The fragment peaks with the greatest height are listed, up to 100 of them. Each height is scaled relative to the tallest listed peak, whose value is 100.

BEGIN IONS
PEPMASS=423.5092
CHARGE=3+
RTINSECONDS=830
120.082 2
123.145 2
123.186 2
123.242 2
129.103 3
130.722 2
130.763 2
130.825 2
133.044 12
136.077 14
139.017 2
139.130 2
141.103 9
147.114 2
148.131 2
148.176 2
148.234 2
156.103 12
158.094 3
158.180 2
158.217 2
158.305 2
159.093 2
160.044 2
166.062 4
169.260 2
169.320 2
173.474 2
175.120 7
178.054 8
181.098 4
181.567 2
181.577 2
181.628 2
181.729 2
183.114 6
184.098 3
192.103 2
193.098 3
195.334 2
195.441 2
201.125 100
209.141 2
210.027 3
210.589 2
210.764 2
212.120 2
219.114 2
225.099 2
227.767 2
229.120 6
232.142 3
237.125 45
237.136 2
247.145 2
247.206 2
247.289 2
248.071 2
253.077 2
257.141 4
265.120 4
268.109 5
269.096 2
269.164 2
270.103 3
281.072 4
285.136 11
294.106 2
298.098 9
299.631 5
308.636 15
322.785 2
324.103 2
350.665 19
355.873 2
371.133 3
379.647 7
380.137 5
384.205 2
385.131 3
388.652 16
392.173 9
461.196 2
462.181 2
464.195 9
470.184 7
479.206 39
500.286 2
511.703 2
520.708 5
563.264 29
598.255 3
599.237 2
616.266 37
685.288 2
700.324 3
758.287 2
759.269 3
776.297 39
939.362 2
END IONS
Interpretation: DITYC(cam)HSC(cam)GR - 99%
Modified residues: carbamidomethylation on C5 and carbamidomethylation on C8; Formula: C50H77N17O18S2; Error: -1.3 ppm; Measured neutral mass: 1267.506 Da
Explained peaks:
| m/z | ion |
|---|---|
| 133.044 | Imm-C(cam) |
| 136.077 | Imm-Y |
| 158.094 | y1-NH3 |
| 175.120 | y1 |
| 201.125 | a2 |
| 225.099 | int. HS |
| 229.120 | b2 |
| 232.142 | y2 |
| 237.125 | int. TY-CO |
| 248.071 | int. SC(cam) |
| 265.120 | int. TY |
| 270.103 | int. C(cam)H-CO |
| 298.098 | int. C(cam)H |
| 299.631 | y5-H2O++ |
| 308.636 | y5++ |
| 324.103 | int. YC(cam) |
| 379.647 | y6-H2O++ |
| 380.137 | y6-NH3++ |
| 385.131 | int. C(cam)HS |
| 388.652 | y6++ |
| 392.173 | y3 |
| 461.196 | y4-H2O |
| 462.181 | y4-NH3 |
| 470.184 | y7++ |
| 479.206 | y4 |
| 511.703 | y8-H2O++ |
| 520.708 | y8++ |
| 598.255 | y5-H2O |
| 599.237 | y5-NH3 |
| 616.266 | y5 |
| 758.287 | y6-H2O |
| 759.269 | y6-NH3 |
| 776.297 | y6 |
| 939.362 | y7 |

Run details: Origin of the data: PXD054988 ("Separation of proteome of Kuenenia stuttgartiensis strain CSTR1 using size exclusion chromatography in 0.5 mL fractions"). Species: Candidatus Kuenenia stuttgartensis. Sample details: run type: fraction series; strain: CSTR1; material: cell extract; extract: size exclusion fraction F18 (0.5 mL); fraction: F18. Peptides were generated by digestion with trypsin. Fragmentation by HCD; spectra measured on Orbitrap Fusion.